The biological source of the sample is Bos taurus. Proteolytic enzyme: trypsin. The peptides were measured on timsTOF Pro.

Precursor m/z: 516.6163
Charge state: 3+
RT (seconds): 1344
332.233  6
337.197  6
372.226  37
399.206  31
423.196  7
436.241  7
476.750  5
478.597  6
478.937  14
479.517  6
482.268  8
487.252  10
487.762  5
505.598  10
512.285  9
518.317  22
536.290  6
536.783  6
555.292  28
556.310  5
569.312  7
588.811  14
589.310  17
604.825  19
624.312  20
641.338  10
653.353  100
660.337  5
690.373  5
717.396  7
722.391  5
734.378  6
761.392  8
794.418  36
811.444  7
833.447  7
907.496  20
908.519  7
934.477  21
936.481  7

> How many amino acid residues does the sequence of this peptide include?
Residues: 13.

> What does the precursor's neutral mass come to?
1546.827 Da, i.e. (m/z − 1.00728) × 3.

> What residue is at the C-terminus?
K = lysine.

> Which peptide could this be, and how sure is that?
NKPVW[Oxidation]IGLHDPQK [fairly confident]

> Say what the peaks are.
| m/z | ion |
|---|---|
| 372.23 | y3 |
| 423.20 | internal GLHD |
| 487.25 | y4 |
| 512.29 | internal PVW[Oxidation]I |
| 555.29 | y9 2+ |
| 569.31 | internal PVW[Oxidation]IG |
| 588.81 | b10 2+ |
| 589.31 | b10 2+ M+1 |
| 604.83 | y10 2+ |
| 624.31 | y5 |
| 641.34 | b5 |
| 653.35 | y11 2+ |
| 717.40 | y12 2+ |
| 794.42 | y7 |
| 811.44 | b7 |
| 907.50 | y8 |

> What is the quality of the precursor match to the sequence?
The calculated m/z is 516.6158, so the error is +0.9 ppm.

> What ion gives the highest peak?
The signal at m/z 653.353 is annotated y11 2+: the last 11 residues (PVWIGLHDPQK), charge 2+.

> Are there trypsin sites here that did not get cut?
No missed cleavages.